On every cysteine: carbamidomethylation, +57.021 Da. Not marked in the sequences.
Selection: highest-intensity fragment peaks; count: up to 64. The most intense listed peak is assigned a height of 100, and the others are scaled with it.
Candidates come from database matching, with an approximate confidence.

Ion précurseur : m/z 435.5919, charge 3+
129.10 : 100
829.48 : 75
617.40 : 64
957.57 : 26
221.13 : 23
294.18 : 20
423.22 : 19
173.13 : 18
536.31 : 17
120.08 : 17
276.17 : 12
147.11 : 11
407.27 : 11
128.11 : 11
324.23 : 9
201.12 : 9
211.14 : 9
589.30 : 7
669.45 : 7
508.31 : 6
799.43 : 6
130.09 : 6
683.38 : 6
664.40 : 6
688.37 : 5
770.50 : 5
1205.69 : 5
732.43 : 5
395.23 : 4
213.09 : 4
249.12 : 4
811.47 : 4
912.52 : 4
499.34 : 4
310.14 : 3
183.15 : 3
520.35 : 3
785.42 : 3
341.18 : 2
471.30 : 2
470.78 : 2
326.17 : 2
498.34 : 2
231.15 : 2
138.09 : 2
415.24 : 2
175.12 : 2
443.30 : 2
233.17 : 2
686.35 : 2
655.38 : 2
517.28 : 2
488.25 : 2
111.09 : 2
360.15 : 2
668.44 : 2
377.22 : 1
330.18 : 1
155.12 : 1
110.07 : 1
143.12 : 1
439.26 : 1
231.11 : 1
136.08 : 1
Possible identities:
* VTFKPDPLIFK (confidence 99%)
Chemical formula: C65H101N13O15
Monoisotopic mass: 1303.7540 Da
Intensity explained: 85%
Bonds covered: 10 of 10
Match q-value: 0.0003
Order taken from the database: none
Peaks accounted for:
- imm(F), 120.08
- y1-H2O, 129.10
- y1-NH3, 130.09
- y1, 147.11
- a2, 173.13
- internal PL-CO, 183.15
- b2, 201.12
- internal PL, 211.14
- internal PD, 213.09
- internal TF-CO, 221.13
- internal TF-H2O, 231.11
- internal TF, 249.12
- y2-H2O, 276.17
- y2, 294.18
- internal PDP, 310.14
- internal PLI, 324.23
- internal DPL, 326.17
- b3-H2O, 330.18
- internal KPD, 341.18
- internal TFK, 377.22
- y3, 407.27
- y7(2+), 415.24
- internal PDPL, 423.22
- internal DPLI, 439.26
- y8-NH3(2+), 470.78
- internal PLIF, 471.30
- internal FKPD, 488.25
- y4, 520.35
- internal PDPLI, 536.31
- y5, 617.40
- internal PDPLIF, 683.38
- b6, 688.37
- y6, 732.43
- b7, 785.42
- y7-H2O, 811.47
- y7, 829.48
- y8, 957.57
- y10, 1205.69

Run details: Peptides were generated by digestion with trypsin. Data acquired on Orbitrap Exploris 480.